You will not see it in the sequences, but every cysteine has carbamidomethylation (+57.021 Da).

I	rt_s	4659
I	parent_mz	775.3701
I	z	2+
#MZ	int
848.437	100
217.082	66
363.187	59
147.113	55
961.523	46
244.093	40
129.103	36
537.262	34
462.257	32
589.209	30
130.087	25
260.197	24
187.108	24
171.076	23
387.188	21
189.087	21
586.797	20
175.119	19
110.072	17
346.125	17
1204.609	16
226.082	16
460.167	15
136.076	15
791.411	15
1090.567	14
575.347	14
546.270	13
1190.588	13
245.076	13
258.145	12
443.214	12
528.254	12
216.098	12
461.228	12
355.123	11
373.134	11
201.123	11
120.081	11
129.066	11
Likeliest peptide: TDENEIGSEIVSEK (99%)
Calculated monoisotopic mass: 1548.7155 Da
Explained intensity: 75%
Bonds covered: 10 of 13
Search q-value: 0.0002
Protein match: TNFR-Cys domain-containing protein (CELE_T02C5.1, H2L0K1)
Position in protein: 185-198
Protein's organism: Caenorhabditis elegans
Annotation: 147.113 -> y1, 363.187 -> y3, 462.257 -> y4, 575.347 -> y5, 791.411 -> y7, 848.437 -> y8, 961.523 -> y9, 1090.567 -> y10, 1204.609 -> y11, 217.082 -> b2, 346.125 -> b3, 460.167 -> b4, 589.209 -> b5, 129.103 -> y1-H2O, 130.087 -> y1-NH3, 258.145 -> y2-H2O, 189.087 -> a2, 187.108 -> int(VS), 216.098 -> int(EN-CO), 226.082 -> int(EN-H2O), 244.093 -> int(EN), 245.076 -> int(DE), 355.123 -> int(ENE-H2O), 373.134 -> int(ENE), 387.188 -> int(EIGS)

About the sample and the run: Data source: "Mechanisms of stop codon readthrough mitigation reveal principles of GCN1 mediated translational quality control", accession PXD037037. The study covers Caenorhabditis elegans and Homo sapiens. Digest: trypsin. Which instrument and fragmentation? Q Exactive HF and HCD.